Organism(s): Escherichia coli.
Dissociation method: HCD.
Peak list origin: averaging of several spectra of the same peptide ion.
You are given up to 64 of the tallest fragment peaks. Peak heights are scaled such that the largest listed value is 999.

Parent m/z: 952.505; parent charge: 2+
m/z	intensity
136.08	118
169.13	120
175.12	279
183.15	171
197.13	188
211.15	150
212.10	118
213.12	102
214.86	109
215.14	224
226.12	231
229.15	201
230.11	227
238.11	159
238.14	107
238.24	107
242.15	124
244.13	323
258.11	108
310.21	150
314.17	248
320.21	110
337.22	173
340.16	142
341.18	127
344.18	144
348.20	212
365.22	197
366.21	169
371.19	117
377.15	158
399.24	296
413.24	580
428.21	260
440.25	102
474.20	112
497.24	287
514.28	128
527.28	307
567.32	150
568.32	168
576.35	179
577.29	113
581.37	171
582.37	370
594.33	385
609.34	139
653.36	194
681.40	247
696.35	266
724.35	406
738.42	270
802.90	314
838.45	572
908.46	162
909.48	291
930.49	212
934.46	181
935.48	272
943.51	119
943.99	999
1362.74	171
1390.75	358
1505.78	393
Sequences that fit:
1. RLEPGTEIAFYIPNQR (60%)
Assigned peaks:
ion	m/z
imm(Y)	136.08
y1	175.12
int. EIA	314.17
int. PNQ	340.16
int. TEI	344.18
b3	399.24
y4-17	497.24
y4	514.28
y12-17(2+)	696.35
precursor-18(2+)	943.51
precursor-17(2+)	943.99
a12	1362.74
b12	1390.75
y13	1505.78